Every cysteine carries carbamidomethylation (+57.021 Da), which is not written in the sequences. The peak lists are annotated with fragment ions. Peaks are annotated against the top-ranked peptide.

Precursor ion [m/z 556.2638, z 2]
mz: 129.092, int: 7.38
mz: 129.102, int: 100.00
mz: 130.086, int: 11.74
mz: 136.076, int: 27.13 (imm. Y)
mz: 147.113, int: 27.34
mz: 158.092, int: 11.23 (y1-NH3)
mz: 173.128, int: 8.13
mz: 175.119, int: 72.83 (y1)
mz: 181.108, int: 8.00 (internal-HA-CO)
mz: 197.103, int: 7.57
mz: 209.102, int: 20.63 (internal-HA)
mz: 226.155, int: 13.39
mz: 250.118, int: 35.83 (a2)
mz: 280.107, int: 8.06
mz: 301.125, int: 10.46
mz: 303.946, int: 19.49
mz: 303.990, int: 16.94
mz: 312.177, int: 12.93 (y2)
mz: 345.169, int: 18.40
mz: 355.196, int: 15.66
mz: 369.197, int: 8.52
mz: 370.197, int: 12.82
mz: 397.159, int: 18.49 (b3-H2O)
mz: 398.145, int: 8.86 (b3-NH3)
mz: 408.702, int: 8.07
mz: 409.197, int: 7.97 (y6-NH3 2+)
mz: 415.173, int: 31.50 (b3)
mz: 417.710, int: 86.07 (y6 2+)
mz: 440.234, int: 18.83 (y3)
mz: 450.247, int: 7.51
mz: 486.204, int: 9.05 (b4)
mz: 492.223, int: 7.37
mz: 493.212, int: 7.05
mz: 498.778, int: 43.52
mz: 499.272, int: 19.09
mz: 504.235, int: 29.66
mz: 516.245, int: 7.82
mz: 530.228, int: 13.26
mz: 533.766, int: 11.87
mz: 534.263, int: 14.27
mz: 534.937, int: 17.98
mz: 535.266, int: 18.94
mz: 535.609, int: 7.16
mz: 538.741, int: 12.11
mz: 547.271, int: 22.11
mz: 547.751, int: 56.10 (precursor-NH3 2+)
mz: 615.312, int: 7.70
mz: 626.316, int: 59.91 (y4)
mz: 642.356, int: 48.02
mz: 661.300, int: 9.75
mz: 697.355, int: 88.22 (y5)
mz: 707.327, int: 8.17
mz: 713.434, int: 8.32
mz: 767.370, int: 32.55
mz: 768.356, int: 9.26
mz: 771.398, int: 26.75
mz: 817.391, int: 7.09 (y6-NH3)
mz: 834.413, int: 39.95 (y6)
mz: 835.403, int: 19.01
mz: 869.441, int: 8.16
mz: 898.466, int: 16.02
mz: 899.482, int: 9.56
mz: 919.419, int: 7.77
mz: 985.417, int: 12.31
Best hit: NYHAWQHR (99%)
Elemental formula: C50H66N18O12; Calculated mass: 1110.5108 Da; Error: +2.1 ppm; Intensity explained: 45%; Bonds covered: 6 of 7; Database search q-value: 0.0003; Protein: Protein farnesyltransferase/geranylgeranyltransferase type-1 subunit alpha (FNTA, P49354); Residues whose order the peaks leave open: N1-Y2

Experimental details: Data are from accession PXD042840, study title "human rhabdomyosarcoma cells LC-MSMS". Sample: Homo sapiens. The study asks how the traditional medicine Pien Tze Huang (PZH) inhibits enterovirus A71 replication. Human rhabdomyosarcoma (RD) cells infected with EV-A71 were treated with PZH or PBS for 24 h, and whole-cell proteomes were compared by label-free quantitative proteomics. The sample: strain: RD cell line; EV-A71 strain H; material: cells; medium: DMEM with 2% FBS; treatment: EV-A71 infection + Pien Tze Huang; dose: 20 µg/mL Pien Tze Huang; MOI 0.01; time: 24 h. Peptides were produced with trypsin as the protease. Instrument: Q Exactive HF, HCD.